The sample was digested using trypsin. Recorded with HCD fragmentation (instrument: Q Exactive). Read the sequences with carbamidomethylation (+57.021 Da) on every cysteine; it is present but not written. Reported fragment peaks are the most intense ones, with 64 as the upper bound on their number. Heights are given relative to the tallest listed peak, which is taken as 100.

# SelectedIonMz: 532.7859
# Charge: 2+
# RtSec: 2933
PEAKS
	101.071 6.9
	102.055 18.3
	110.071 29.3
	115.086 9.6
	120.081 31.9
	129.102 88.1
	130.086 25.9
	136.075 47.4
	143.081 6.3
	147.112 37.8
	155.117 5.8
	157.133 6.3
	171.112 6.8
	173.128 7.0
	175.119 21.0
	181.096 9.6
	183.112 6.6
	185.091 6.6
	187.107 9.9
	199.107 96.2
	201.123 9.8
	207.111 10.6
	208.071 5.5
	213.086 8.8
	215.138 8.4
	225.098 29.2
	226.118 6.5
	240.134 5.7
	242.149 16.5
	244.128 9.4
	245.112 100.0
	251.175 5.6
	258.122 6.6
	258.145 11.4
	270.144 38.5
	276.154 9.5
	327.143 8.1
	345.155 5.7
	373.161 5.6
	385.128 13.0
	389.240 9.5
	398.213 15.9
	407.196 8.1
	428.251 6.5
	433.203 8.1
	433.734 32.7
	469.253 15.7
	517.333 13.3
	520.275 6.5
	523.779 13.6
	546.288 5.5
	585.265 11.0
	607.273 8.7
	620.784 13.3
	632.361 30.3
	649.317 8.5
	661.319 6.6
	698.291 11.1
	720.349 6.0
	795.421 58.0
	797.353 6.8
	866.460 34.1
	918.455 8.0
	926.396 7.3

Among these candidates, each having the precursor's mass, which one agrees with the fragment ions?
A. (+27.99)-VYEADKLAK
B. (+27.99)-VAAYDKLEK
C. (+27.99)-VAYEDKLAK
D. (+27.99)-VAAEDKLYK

Option B.

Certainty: 90%
Explained peaks: 199.107 = b(2), 129.102 = y(1)-H2O, 795.421 = y(6), 136.075 = immonium Y, 270.144 = b(3), 147.112 = y(1), 866.460 = y(7), 433.734 = y(7)++, 632.361 = y(5), 130.086 = y(1)-NH3, 102.055 = immonium E, 242.149 = a(3), 398.213 = y(6)++, 469.253 = y(8)++, 523.779 = precursor-H2O++, 517.333 = y(4), 258.145 = y(2)-H2O, 115.086 = int AA-CO, 181.096 = b(2)-H2O, 276.154 = y(2), 389.240 = y(3), 244.128 = int DK, 433.203 = b(4), 918.455 = b(8), 171.112 = a(2), 520.275 = int YDKL, 143.081 = int AA